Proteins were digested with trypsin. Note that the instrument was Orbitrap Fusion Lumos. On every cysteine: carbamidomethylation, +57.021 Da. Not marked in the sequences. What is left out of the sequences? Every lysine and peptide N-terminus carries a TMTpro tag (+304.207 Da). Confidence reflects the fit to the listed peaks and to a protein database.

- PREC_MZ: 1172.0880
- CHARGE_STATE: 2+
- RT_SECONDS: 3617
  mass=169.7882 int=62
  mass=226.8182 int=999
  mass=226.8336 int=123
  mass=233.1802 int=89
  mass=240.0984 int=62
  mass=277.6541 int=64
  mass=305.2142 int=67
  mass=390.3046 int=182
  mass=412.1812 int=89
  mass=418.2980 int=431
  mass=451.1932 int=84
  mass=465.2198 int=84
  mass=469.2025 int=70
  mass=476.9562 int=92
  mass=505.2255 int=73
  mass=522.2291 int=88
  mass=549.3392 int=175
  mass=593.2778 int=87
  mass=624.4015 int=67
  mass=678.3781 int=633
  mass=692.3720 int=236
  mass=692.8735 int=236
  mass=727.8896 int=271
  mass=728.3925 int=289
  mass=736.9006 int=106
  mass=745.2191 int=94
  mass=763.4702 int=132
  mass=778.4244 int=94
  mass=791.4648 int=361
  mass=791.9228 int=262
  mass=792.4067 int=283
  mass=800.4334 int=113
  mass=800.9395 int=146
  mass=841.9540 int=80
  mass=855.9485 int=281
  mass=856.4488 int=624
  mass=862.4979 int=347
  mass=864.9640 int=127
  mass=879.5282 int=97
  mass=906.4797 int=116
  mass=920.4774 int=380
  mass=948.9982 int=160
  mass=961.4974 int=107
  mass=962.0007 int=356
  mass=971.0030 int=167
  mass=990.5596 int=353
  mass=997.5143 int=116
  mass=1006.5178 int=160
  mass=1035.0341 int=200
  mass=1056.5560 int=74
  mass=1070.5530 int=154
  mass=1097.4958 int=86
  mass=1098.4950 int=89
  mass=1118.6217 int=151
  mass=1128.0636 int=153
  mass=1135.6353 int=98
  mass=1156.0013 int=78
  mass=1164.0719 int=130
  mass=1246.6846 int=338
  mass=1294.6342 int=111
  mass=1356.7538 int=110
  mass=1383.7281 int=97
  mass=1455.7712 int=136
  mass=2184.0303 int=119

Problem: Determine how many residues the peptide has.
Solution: Peptide length = 19 residues.

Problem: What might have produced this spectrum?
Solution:
* LMEIAQQQHAQQQTAGADA | near certain, 99%

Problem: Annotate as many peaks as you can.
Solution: y6 505.23 | y11 1097.50 | b1 418.30 | b2 549.34 | b3 678.38 | b4 791.46 | b5 862.50 | b6 990.56 | b7 1118.62 | b8 1246.68 | b9 1383.73 | b9++ 692.37 | b10++ 727.89 | b11++ 791.92 | b12++ 855.95 | b14-H2O++ 961.50 | b15-NH3++ 997.51 | a1 390.30 | a4 763.47 | internal-QQHA 465.22 | tag ion 305.21 | b9++ 13C 692.87 | b10++ 13C 728.39 | y11 13C 1098.50

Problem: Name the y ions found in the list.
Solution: y6 and y11.

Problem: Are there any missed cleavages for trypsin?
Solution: Missed sites: 0.

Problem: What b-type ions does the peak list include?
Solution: b1, b2, b3, b4, b5, b6, b7, b8, b9, b10, b11 and b12.

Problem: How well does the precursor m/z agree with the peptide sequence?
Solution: A theoretical m/z of 1172.0878 puts the error at +0.2 ppm.